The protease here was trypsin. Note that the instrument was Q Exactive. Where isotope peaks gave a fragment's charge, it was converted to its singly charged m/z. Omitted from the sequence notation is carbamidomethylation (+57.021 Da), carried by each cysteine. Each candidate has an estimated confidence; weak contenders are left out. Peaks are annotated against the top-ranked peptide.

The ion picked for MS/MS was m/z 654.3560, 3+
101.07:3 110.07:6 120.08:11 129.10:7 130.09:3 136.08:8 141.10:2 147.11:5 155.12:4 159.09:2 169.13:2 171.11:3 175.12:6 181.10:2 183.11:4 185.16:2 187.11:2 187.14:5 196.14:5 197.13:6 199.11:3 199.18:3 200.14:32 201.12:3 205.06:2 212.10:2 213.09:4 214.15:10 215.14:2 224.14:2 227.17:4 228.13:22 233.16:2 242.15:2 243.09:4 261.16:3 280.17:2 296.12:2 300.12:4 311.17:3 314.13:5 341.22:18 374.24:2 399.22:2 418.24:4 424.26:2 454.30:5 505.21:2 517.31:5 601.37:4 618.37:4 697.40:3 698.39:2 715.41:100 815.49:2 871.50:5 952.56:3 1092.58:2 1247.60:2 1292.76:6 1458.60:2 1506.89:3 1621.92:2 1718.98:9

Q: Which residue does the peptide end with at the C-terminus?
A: That is arginine (R).

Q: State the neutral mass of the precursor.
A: 1960.046 Da = 3 × (m/z − 1.00728).

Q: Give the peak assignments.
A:
| m/z | ion |
|---|---|
| 175.12 | y1 |
| 418.24 | y4 |
| 517.31 | y5 |
| 715.41 | y7 |
| 871.50 | y9 |
| 1247.60 | y13 |
| 228.13 | b2 |
| 341.22 | b3 |
| 454.30 | b4 |
| 601.37 | b5 |
| 697.40 | y7-18 |
| 200.14 | a2 |
| 169.13 | int. VP-28 |
| 171.11 | int. LG |
| 181.10 | int. PT-18 |
| 183.11 | int. TV-18 |
| 197.13 | int. VP |
| 199.11 | int. PT |
| 199.18 | int. II-28 |
| 201.12 | int. TV |
| 205.06 | int. GM[+15.9949] |
| 227.17 | int. II |
| 233.16 | int. LF-28 |
| 261.16 | int. LF |
| 374.24 | int. ILF |
| 399.22 | int. PTVT |
| 120.08 | immonium F |

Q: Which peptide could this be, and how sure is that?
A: NIILFLGDGM[+15.9949]GVPTVTAAR
Certainty: almost certain

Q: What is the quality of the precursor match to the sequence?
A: m/z calculated: 654.3557. Resulting error: +0.5 ppm.

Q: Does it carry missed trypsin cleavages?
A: None.

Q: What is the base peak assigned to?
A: mz=715.41; ion=y7; description=the last 7 residues (PTVTAAR), charge 1+